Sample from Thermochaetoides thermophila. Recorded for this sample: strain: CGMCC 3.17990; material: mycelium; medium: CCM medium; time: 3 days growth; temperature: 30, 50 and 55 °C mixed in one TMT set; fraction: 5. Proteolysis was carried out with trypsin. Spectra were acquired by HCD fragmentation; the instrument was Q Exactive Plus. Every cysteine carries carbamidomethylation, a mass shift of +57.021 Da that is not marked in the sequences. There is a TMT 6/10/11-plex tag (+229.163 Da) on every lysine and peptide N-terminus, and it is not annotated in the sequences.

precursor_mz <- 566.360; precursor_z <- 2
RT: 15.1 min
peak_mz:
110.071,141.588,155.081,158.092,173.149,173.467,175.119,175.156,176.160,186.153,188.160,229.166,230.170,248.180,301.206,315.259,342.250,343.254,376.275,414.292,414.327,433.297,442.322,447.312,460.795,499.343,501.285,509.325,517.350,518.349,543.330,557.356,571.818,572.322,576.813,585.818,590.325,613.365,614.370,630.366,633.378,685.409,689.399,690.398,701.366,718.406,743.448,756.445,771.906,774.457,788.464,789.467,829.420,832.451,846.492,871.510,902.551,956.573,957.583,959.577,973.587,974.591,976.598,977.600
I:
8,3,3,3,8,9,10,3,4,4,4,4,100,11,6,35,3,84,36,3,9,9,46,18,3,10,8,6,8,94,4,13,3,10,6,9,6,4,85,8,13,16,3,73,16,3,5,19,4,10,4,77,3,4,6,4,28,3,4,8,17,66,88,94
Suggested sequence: LVGDAAK, 0.99
PTMs: only the fixed ones
Molecular formula: C45[13C]8H92N10[15N]2O14
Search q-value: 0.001
From protein: Endoplasmic reticulum chaperone BiP (CTHT_0044200, G0S916)
Stretches of unproven order: none
Assignments:
intact tag: 230.17
a1: 315.26
b1: 343.25
y1: 376.28
a2: 414.33
b2: 442.32
y2: 447.31
b3: 499.34
y3: 518.35
prec-18^2: 557.36
b4: 614.37
y4: 633.38
b5: 685.41
y5: 690.40
b6: 756.45
y6: 789.47